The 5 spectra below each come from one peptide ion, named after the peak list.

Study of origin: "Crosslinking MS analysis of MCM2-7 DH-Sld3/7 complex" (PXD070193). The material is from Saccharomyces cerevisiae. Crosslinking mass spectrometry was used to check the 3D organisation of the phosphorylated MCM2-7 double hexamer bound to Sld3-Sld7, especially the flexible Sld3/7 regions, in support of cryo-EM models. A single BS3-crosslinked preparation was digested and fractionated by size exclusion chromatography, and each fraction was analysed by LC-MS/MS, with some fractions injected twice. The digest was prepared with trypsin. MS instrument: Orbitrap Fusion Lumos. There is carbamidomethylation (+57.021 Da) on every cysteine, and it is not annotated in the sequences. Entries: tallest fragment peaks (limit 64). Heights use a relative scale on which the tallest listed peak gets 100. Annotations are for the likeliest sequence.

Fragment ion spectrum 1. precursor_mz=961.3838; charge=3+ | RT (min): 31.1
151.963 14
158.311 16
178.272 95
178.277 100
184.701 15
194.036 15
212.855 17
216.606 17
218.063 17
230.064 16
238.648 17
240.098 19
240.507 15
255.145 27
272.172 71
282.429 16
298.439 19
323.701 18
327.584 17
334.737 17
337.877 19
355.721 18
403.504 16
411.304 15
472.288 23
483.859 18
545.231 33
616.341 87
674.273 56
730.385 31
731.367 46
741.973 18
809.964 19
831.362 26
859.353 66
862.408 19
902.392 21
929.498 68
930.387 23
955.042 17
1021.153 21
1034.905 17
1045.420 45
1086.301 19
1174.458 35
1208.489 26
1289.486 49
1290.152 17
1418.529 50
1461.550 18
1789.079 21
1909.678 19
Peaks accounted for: y2-17 255.145; y2 272.172; y4 472.288; b5 545.231; y6 616.341; b6 674.273; y7 730.385; a8 831.362; b8 859.353; a9 902.392; b9 930.387; b10 1045.420
Peptide: RSEGDEGQADDDEQQDDDM[Oxidation]NGSSLPR
Chance of being right: 90%
Mods: oxidation on M19 | Theoretical neutral mass: 2881.1176 Da | Precursor mass error: +4.1 ppm | Bonds covered: 9 of 25 | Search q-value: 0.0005 | Protein: DNA replication licensing factor MCM6 (MCM6, A6ZTY8) | Taxon: Saccharomyces cerevisiae

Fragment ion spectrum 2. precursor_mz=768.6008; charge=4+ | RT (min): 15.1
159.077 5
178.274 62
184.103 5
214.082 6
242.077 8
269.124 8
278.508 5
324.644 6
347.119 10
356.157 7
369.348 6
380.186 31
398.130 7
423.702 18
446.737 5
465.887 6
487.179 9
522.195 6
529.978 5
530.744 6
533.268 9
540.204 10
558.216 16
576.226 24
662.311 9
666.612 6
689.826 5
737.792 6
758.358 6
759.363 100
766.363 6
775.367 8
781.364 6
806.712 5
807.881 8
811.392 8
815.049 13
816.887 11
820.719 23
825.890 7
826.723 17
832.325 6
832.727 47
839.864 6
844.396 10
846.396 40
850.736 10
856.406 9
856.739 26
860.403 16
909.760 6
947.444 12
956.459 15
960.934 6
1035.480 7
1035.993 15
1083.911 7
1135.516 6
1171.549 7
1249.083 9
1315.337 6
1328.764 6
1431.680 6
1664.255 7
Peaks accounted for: int SA 159.077; b3-18 242.077; int PGN 269.124; b4 347.119; y6^2+ 380.186; y7^2+ 423.702; b6-18 487.179; y4 533.268; b7-18 558.216; b7 576.226; y5 662.311; y6 759.363; y22^3+ 781.364; y24^3+ 832.727; y7 846.396; y25^3+ 856.406; y25^3+ isotope 856.739; y8 947.444; y17^2+ 956.459; y10 1135.516; y22^2+ 1171.549
Peptide: DSGSSAAPGNGTSAM[Oxidation]ATRSITTSTSPEQTER
Chance of being right: 90%
Mods: oxidation on M15 | Theoretical neutral mass: 3070.3745 Da | Precursor mass error: -0.1 ppm | Bonds covered: 11 of 30 | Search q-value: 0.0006 | Protein: DNA replication licensing factor MCM6 (MCM6, P53091) | Taxon: Saccharomyces cerevisiae

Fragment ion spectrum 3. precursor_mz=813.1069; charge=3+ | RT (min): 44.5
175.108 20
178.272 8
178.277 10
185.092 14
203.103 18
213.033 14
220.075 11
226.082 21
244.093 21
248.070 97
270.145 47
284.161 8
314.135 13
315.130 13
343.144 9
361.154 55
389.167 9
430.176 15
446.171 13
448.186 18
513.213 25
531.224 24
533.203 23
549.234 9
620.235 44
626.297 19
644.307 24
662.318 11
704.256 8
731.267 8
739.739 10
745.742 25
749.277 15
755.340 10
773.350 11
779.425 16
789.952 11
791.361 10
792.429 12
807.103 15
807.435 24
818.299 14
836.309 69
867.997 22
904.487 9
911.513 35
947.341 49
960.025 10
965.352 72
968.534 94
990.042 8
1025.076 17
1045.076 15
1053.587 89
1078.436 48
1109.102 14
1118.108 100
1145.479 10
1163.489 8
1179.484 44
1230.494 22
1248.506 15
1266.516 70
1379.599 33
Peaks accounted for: a2 175.108; b2-18 185.092; b2 203.103; b3-18 314.135; b4 389.167; y21^3+ 745.742; y22^3+ 779.425; y14^2+ 789.952; p-18^3+ 807.103; p-17^3+ 807.435; y16^2+ 867.997; y17^2+ 911.513; y18-17^2+ 960.025; y18^2+ 968.534; y19^2+ 1025.076; y20-17^2+ 1045.076; y20^2+ 1053.587; y21-18^2+ 1109.102; y21^2+ 1118.108
Peptide: TTEGLNSGVTGLRSLGVRDLTYK
Chance of being right: 90%
Mods: none | Theoretical neutral mass: 2436.2973 Da | Precursor mass error: +0.7 ppm | Bonds covered: 8 of 22 | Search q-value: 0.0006 | Protein: DNA replication licensing factor MCM6 (MCM6, P53091) | Taxon: Saccharomyces cerevisiae

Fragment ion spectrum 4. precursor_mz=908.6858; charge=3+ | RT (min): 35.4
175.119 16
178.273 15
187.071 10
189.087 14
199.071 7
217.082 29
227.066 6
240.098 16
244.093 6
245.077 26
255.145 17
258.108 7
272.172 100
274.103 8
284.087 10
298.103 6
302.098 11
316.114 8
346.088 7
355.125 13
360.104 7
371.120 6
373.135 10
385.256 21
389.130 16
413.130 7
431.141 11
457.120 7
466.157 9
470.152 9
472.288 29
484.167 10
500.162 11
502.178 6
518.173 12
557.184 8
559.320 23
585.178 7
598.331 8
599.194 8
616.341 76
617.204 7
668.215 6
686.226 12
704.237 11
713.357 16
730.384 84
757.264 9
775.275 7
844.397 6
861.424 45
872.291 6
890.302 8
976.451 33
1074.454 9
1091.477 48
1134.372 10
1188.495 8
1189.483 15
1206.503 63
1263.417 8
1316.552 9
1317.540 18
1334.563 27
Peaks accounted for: y1 175.119; int EG 187.071; a2 189.087; b2-18 199.071; b2 217.082; int DE-18 227.066; int EQ-18 240.098; int QD 244.093; int DE 245.077; y2-17 255.145; int EQ 258.108; y2 272.172; b3 274.103; int EGD-18 284.087; int ADE-18 298.103; int EGD 302.098; int ADE 316.114; int DDD 346.088; int DEQ-18 355.125; int DED 360.104; b4-18 371.120; int DEQ 373.135; y3 385.256; b4 389.130; int EGDE 431.141; y4 472.288; b5-18 500.162; int EDEQ 502.178; b5 518.173; b6-18 557.184; y5 559.320; y6-18 598.331; y6 616.341; b7-17 686.226; y7-17 713.357; y7 730.384; b8-17 757.264; y8-17 844.397; y8 861.424; b9-17 872.291; y9 976.451; y10-17 1074.454; y10 1091.477; y11-18 1188.495; y11-17 1189.483; y11 1206.503; y12-18 1316.552; y12-17 1317.540; y12 1334.563
Peptide: SEGDEGQADEDEQQDDDMNGSSLPR
Chance of being right: 99%
Mods: none | Theoretical neutral mass: 2723.0373 Da | Precursor mass error: -0.6 ppm | Bonds covered: 16 of 24 | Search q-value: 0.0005 | Protein: DNA replication licensing factor MCM6 (MCM6, P53091) | Taxon: Saccharomyces cerevisiae

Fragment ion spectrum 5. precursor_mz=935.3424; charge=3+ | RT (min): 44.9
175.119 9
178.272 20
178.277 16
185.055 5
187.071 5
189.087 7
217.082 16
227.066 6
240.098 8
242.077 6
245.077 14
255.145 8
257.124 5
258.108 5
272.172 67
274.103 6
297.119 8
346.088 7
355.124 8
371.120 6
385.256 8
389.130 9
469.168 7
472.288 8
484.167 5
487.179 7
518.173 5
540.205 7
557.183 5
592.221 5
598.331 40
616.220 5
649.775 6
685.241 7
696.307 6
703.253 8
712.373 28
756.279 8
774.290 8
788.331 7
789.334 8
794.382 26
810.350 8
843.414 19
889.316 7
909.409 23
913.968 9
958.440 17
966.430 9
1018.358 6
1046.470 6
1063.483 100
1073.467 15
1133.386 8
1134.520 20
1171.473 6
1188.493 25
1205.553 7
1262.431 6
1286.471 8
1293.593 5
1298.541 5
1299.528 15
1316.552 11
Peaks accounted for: y1 175.119; int EG 187.071; a2 189.087; b2 217.082; int DE-18 227.066; int EQ-18 240.098; int DE 245.077; y2-17 255.145; int QQ 257.124; int EQ 258.108; y2 272.172; b3 274.103; int DDD 346.088; b4-18 371.120; y3 385.256; b4 389.130; y4 472.288; int QQDD 487.179; b5 518.173; b6-18 557.183; y6-98 598.331; b7-18 685.241; y6 696.307; b7 703.253; y7-98 712.373; b8-18 756.279; b8 774.290; y7 810.350; y8-98 843.414; b9 889.316; y9-98 958.440; b10 1018.358; y10-98 1073.467; b11 1133.386; y11-98 1188.493; b12 1262.431; y11 1286.471; y12-98 1316.552
Peptide: SEGDEGQADEDEQQDDDMNGS[Phospho]SLPR
Chance of being right: 95%
Mods: phosphorylation on S21 | Theoretical neutral mass: 2803.0036 Da | Precursor mass error: +0.6 ppm | Bonds covered: 17 of 24 | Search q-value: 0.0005 | Protein: DNA replication licensing factor MCM6 (MCM6, P53091) | Taxon: Saccharomyces cerevisiae